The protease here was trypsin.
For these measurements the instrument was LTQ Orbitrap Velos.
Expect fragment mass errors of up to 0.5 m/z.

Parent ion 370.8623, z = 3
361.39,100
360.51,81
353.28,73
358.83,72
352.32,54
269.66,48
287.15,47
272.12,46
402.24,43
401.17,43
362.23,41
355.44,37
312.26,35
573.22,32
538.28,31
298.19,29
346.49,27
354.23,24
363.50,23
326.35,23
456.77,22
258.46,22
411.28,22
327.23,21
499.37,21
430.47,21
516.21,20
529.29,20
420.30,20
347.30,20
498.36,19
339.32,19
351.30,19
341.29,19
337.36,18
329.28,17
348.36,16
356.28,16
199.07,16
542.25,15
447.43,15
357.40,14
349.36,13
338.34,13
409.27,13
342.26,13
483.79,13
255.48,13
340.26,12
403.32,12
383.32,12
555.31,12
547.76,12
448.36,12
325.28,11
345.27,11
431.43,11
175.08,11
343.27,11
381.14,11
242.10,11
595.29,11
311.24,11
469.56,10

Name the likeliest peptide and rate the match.
VVLPEGDEPR 0.99

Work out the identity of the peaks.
{"175.08": "y1", "199.07": "b2", "269.66": "b5++", "272.12": "y2", "287.15": "y5++", "298.19": "b6++", "312.26": "b3", "401.17": "y3", "409.27": "b4", "420.30": "b8++", "456.77": "y8++", "516.21": "y4", "538.28": "b5", "573.22": "y5", "595.29": "b6"}

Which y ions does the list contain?
y1, y2, y3, y4, y5 and y8.

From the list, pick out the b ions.
b2, b3, b4, b5, b6 and b8.

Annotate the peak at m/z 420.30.
Ion: b8++. m/z: 420.30. Corresponds to the first 8 residues (VVLPEGDE), charge 2+.